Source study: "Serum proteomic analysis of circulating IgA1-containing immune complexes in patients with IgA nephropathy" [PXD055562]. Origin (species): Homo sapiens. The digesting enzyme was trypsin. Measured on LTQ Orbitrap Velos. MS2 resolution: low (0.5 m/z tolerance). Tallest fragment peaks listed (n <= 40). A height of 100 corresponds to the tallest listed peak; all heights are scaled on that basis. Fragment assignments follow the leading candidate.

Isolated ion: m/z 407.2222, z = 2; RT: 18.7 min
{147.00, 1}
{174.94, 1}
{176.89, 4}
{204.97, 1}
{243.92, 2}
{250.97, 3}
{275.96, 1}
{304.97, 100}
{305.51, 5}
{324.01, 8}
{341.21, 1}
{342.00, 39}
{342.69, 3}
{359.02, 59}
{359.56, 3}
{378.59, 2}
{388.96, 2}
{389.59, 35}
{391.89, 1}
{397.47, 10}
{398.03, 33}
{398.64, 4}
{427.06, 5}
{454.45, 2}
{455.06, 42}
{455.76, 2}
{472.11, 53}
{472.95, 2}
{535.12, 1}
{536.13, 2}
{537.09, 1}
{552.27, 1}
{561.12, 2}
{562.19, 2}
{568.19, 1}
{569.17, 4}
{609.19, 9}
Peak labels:
359.02  y3 +PSR
455.06  b4
427.06  a4
398.03  parent-H2O++
Possible peptides:
1) RSNPPSR	60%
2) ETEIPPK	20%